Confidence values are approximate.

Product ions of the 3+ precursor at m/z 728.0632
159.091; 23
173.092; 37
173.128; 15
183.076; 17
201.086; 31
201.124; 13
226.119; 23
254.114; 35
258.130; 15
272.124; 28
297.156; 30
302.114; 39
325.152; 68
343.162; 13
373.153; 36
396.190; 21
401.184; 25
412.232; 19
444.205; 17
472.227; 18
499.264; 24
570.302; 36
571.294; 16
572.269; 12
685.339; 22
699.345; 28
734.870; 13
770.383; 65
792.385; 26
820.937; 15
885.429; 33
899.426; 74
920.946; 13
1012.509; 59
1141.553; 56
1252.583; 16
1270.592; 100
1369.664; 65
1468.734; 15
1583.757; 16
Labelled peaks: no assignments
Rank 1: not identified
Precursor neutral mass: 2181.168 Da

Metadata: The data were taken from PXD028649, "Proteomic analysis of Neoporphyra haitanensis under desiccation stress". The sample under study is from Pyropia haitanensis. Experimental condition: material: thalli; treatment: desiccation to 5% relative water content. The proteins had been digested by trypsin. Tandem mass spectra were obtained on Orbitrap Fusion Lumos by means of HCD fragmentation.